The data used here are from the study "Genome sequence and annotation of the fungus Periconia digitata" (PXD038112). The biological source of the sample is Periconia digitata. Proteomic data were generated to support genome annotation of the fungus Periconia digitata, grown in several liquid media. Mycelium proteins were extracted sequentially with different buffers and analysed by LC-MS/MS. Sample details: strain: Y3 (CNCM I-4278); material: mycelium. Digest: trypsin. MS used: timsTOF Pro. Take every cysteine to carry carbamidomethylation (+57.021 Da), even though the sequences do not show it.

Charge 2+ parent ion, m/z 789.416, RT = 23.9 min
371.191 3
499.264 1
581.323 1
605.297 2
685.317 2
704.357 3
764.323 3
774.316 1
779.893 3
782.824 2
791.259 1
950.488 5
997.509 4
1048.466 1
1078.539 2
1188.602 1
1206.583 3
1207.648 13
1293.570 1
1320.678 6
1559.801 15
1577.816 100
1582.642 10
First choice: EQLPLPSKPPYTAH (possible, 60%); or none of these (possible, 40%)
Fragment annotation: y11 = 1207.648 | y9 = 997.509 | b3 = 371.191 | y6 = 685.317 | y9²⁺ = 499.264 | b5 = 581.323